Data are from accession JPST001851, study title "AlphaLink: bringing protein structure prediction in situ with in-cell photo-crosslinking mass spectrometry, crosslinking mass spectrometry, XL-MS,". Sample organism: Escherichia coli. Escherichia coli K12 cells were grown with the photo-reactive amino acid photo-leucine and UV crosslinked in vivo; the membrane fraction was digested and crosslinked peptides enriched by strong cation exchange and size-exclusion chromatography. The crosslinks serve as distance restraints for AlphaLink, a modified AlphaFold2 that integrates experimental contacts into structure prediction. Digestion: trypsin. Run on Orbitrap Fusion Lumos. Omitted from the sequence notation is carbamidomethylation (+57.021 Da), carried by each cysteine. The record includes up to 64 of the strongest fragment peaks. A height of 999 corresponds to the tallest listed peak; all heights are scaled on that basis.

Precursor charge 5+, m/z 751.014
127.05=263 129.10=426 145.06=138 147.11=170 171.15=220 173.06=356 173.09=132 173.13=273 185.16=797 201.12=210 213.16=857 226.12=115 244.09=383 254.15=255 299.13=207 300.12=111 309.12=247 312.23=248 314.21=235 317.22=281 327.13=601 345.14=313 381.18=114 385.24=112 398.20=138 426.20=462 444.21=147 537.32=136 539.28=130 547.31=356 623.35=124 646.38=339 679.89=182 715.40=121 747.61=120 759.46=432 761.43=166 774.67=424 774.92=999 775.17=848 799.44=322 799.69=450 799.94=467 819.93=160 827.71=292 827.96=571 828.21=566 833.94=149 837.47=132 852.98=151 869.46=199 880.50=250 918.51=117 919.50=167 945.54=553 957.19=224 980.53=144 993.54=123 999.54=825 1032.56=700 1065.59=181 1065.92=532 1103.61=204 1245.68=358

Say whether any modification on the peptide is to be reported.
No, there is none to report.

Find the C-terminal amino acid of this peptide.
Lysine, written K.

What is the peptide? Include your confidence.
GDATVLVVGADDKVETRPIVASQAIGDKWLVTEGLK (near certain, 99%)

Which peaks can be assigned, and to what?
m/z 147.11: y1
m/z 317.22: y3
m/z 547.31: y5
m/z 646.38: y6
m/z 759.46: y7
m/z 945.54: y8
m/z 537.32: y9++
m/z 1245.68: y11
m/z 623.35: y11++
m/z 679.89: y12++
m/z 715.40: y13++
m/z 761.43: y21+++
m/z 837.47: y23+++
m/z 918.51: y25+++
m/z 980.53: y27+++
m/z 999.54: y28+++
m/z 1032.56: y29+++
m/z 1065.59: y30+++
m/z 173.06: b2
m/z 244.09: b3
m/z 345.14: b4
m/z 444.21: b5
m/z 129.10: y1-H2O
m/z 327.13: b4-H2O
m/z 426.20: b5-H2O
m/z 539.28: b6-H2O
m/z 145.06: a2
m/z 747.61: parent-NH3^5
m/z 312.23: internal VLV
m/z 314.21: internal TVL
m/z 385.24: internal ATVL
m/z 1065.92: y30+++ 13C

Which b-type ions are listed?
b2, b3, b4 and b5.

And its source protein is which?
Multidrug efflux pump subunit AcrA (acrA, P0AE07), residues 319 to 354.